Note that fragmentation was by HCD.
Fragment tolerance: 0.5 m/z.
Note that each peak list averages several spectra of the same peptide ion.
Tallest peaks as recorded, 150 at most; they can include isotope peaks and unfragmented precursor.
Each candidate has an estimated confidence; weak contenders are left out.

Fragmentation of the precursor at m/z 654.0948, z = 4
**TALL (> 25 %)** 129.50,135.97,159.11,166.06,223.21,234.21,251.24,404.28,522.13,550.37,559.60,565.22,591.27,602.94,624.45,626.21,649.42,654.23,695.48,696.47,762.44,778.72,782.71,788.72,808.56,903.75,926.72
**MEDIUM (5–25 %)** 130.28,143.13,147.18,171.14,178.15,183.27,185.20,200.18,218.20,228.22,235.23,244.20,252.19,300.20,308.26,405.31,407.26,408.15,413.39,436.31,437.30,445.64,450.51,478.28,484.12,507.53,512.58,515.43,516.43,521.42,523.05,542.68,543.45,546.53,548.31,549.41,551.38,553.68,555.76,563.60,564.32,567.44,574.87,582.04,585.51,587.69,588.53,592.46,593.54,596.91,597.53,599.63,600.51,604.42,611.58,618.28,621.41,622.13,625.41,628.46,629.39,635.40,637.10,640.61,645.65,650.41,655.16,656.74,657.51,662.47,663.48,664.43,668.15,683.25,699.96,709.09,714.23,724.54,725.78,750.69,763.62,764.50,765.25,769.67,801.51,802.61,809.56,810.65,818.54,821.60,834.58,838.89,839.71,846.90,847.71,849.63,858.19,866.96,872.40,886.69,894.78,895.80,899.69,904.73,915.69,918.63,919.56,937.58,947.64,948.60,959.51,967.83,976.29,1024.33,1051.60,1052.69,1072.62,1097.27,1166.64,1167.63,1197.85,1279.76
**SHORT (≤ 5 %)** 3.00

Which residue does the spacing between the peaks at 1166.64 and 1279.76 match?
Observed difference: 113.12. Matching residue: leucine or isoleucine (L/I). Residue mass: 113.08.

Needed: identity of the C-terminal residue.
That is lysine (K).

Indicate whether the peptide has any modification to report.
No modifications to list.

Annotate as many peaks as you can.
147.18 y1 | 159.11 imm. W | 200.18 y2-H2O | 218.20 y2 | 223.21 a2 | 251.24 b2 | 308.26 b3 | 404.28 y3 | 405.31 y3 iso1 | 450.51 b8++ | 507.53 b9++ | 549.41 y4-H2O | 550.37 b5 | 551.38 b5 iso1 | 567.44 y4 | 599.63 b11++ | 602.94 b16+++ | 624.45 y5 | 625.41 y5 iso1 | 663.48 b6 | 668.15 b12++ | 695.48 y6 | 696.47 y6 iso1 | 709.09 y12++ | 724.54 b13++ | 788.72 y21+++ | 808.56 y7 | 809.56 y7 iso1 | 858.19 y15++ | 899.69 b8 | 903.75 b16++ | 919.56 y8-H2O | 926.72 y16++ | 937.58 y8 | 976.29 y17++ | 1024.33 b19++ | 1051.60 y9 | 1052.69 y9 iso1 | 1166.64 y10 | 1167.63 y10 iso1 | 1197.85 b11 | 1279.76 y11

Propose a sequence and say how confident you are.
LHGIEIVHNLAHLDNELAGYWAK (prob. 0.99)

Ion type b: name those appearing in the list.
b2, b3, b5, b6, b8, b9, b11, b12, b13, b16 and b19.

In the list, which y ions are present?
y1, y2, y3, y4, y5, y6, y7, y8, y9, y10, y11, y12, y15, y16, y17 and y21.